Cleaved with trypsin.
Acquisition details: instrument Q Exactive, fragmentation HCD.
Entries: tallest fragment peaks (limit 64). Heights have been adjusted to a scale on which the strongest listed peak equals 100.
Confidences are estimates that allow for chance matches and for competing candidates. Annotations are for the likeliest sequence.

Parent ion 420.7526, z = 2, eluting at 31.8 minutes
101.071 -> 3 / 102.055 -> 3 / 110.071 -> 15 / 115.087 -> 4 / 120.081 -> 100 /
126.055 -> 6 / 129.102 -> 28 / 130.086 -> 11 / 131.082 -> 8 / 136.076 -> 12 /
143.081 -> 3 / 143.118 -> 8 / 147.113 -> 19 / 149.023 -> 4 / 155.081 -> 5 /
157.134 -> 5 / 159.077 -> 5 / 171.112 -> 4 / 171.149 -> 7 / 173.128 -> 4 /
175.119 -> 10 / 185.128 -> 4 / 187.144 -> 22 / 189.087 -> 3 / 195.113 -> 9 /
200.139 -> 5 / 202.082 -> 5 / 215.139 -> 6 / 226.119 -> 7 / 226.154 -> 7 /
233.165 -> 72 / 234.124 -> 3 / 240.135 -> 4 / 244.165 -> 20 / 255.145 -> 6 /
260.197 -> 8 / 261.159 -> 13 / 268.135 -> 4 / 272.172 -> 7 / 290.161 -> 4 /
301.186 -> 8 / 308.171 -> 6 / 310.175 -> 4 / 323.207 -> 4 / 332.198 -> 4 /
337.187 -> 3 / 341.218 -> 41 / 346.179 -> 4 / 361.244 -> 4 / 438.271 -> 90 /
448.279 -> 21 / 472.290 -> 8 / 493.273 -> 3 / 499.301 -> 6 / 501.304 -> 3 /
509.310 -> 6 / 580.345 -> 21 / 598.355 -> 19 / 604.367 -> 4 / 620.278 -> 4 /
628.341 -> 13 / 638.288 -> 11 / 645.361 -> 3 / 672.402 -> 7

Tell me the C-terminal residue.
Lysine, symbol K.

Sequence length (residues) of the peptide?
A total of 8 residues.

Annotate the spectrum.
Imm-F at 120.081; y4 at 438.271; a2 at 233.165; y3 at 341.218; y1-H2O at 129.102; y6 at 580.345; y2 at 244.165; y1 at 147.113; b2 at 261.159; y1-NH3 at 130.086; int PP at 195.113; y2-H2O at 226.154; y5 at 509.310; int IA-CO at 157.134; y3-H2O at 323.207; int AAP at 240.135; b3 at 332.198; int AA-CO at 115.087; int IA at 185.128; int AA at 143.081; int AAPP at 337.187

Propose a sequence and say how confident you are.
FIAAPPPK
Chance of being right: 0.99
Alternatives: nothing close